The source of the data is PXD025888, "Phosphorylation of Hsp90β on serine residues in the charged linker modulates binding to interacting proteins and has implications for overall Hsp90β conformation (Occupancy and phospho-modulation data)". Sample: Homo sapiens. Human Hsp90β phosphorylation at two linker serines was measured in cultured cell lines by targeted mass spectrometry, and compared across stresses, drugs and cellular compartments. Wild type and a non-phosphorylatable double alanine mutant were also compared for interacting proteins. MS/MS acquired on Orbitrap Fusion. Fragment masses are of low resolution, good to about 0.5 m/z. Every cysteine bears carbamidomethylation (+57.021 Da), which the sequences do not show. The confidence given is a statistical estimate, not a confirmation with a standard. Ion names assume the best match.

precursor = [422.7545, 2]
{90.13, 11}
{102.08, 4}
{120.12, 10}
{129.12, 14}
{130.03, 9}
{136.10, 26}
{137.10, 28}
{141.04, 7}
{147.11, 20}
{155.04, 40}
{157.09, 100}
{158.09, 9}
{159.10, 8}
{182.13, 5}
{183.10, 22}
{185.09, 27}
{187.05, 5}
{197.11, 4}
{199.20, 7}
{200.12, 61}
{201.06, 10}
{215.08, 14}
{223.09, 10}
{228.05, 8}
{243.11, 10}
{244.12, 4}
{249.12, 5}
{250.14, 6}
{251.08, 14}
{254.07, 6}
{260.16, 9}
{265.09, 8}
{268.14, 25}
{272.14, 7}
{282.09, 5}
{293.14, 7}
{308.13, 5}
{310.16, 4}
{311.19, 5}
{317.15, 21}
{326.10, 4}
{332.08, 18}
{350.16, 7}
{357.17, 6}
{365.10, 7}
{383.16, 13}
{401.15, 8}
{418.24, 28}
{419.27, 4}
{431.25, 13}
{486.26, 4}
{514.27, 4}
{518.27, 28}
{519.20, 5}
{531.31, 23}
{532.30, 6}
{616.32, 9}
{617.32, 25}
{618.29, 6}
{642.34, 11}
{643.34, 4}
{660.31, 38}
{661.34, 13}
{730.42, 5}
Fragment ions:
imm(Y)	136.10
y1-H2O	137.10
y1	155.04
a2	200.12
b2	228.05
y2-H2O	250.14
y2	268.14
b3-NH3	310.16
y3	431.25
y4	518.27
y4 M+1	519.20
y5	617.32
y5 M+1	618.29
y6	730.42
Rank 1: NLVSYLK[+8.0142]
Conf.: 99%
PTMs: a heavy SILAC label on K7; Backbone bonds with an ion: 6 of 6; Residues the ladder does not order: none